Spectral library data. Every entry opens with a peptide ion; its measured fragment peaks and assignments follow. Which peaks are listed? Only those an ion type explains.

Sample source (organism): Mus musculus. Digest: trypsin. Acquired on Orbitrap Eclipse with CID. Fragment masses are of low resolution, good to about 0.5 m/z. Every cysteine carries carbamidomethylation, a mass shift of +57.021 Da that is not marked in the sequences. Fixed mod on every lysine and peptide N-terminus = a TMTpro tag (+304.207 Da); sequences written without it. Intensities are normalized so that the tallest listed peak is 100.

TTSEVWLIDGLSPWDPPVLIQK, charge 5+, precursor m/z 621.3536
(290.3,28%) y2^2
(411.8,16%) b5^2
(451.4,87%) y1
(505.1,100%) b6^2
(550.2,89%) y7^2
(579.5,85%) y2
(580.4,16%) y2 isotope
(704.0,26%) b10^2
(723.4,32%) b4
(724.4,16%) b4 isotope
(749.2,40%) y10^2
(760.6,30%) b11^2
(792.6,11%) y11^2
(795.2,12%) b12-H2O^2
(804.2,95%) b12^2
(822.6,66%) b5
(823.6,12%) b5 isotope
(1008.5,11%) b6
P(correct): 99%

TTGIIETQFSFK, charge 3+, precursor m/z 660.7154
(395.9,3%) b5^2
(451.4,57%) y1
(452.5,2%) y1 isotope
(460.4,12%) b6^2
(480.9,2%) y5^2
(501.9,16%) b7-H2O^2
(510.8,21%) b7^2
(531.4,4%) y6^2
(566.0,12%) b8-H2O^2
(574.9,20%) b8^2
(598.5,35%) y2
(639.5,8%) b9-H2O^2
(648.5,100%) b9^2
(677.5,10%) b4
(683.0,22%) b10-H2O^2
(685.6,44%) y3
(691.9,24%) b10^2
(756.5,56%) b11-H2O^2
(790.6,16%) b5
(814.5,5%) y4-H2O
(832.5,29%) y4
(833.6,3%) y4 isotope
(919.7,18%) b6
(960.6,2%) y5
(1020.6,7%) b7
(1061.7,1%) y6
(1148.8,5%) b8
P(correct): 99%

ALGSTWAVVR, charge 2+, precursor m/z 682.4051
(348.4,12%) a1
(376.3,50%) b1
(444.4,8%) y4
(489.5,29%) b2
(546.4,23%) b3
(630.5,12%) y5
(633.4,6%) b4
(673.5,47%) prec-H2O^2
(716.4,12%) b5-H2O
(734.5,17%) b5
(875.5,73%) y8
(988.7,100%) y9
(989.8,7%) y9 isotope
(991.5,43%) b7
(1090.7,59%) b8
(1189.7,46%) b9
(1190.7,9%) b9 isotope
P(correct): 99%

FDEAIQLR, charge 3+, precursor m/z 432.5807
(175.2,5%) y1
(265.2,31%) y4^2
(288.3,18%) y2
(300.8,19%) y5^2
(348.8,18%) b3^2
(365.2,3%) y6^2
(375.4,9%) b4-H2O^2
(384.3,62%) b4^2
(399.3,3%) y3-NH3
(416.4,100%) y3
(417.4,10%) y3 isotope
(440.9,29%) b5^2
(452.4,9%) b1
(504.9,7%) b6^2
(529.5,62%) y4
(530.6,7%) y4 isotope
(561.4,5%) b7^2
(567.4,15%) b2
(568.4,2%) b2 isotope
(600.4,18%) y5
(601.4,4%) y5 isotope
(696.6,50%) b3
(697.7,2%) b3 isotope
(749.4,9%) b4-H2O
(750.4,2%) b4-H2O isotope
(767.5,60%) b4
(768.5,11%) b4 isotope
(880.5,3%) b5
P(correct): 99%